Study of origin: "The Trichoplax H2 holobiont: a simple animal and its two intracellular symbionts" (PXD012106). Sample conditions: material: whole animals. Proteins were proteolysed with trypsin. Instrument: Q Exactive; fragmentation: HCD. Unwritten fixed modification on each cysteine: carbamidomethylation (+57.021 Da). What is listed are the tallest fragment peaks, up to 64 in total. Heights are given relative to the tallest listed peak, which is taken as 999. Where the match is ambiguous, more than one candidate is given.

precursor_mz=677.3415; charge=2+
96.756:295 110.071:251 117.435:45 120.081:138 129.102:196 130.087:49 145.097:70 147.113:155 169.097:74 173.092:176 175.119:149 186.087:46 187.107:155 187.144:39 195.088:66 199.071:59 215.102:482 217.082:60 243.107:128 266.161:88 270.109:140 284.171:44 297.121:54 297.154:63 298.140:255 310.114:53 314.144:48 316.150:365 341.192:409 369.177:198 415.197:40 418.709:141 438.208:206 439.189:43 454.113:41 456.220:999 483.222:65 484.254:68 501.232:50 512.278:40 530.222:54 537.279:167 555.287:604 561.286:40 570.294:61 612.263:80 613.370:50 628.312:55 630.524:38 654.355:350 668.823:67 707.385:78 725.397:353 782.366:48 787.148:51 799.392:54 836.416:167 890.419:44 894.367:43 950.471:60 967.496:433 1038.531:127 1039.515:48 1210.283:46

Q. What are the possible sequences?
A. VDTANQAVVN[Deamidated]GHK
Confidence: 99%

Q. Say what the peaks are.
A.
| m/z | ion |
|---|---|
| 110.071 | immonium H |
| 129.102 | y1-H2O |
| 130.087 | y1-NH3 |
| 145.097 | TA-CO internal |
| 147.113 | y1 |
| 173.092 | TA internal |
| 186.087 | AN internal |
| 187.107 | a2 |
| 195.088 | GH internal |
| 199.071 | DT-H2O internal |
| 215.102 | b2 |
| 217.082 | DT internal |
| 243.107 | NQ internal |
| 266.161 | y2-H2O |
| 284.171 | y2 |
| 298.140 | b3-H2O |
| 310.114 | N[Deamidated]GH internal |
| 314.144 | ANQ internal |
| 316.150 | b3 |
| 341.192 | y3 |
| 369.177 | b4-H2O |
| 438.208 | y4-H2O |
| 439.189 | y4-NH3 |
| 456.220 | y4 |
| 483.222 | b5-H2O |
| 484.254 | y9++ |
| 501.232 | b5 |
| 555.287 | y5 |
| 561.286 | y11-H2O++ |
| 570.294 | y11++ |
| 612.263 | b6-NH3 |
| 654.355 | y6 |
| 668.823 | parent-NH3++ |
| 725.397 | y7 |
| 782.366 | b8-NH3 |
| 799.392 | b8 |
| 836.416 | y8-NH3 |
| 950.471 | y9-NH3 |
| 967.496 | y9 |
| 1038.531 | y10 |

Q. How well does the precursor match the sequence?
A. Expected m/z 677.3415; deviation 0.0 ppm.

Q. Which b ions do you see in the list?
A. b2, b3, b5 and b8.

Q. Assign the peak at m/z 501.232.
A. The ion at m/z 501.232 is b5, corresponding to the first 5 residues (VDTAN), charge 1+.

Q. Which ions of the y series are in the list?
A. y1, y2, y3, y4, y5, y6, y7, y9, y10 and y11.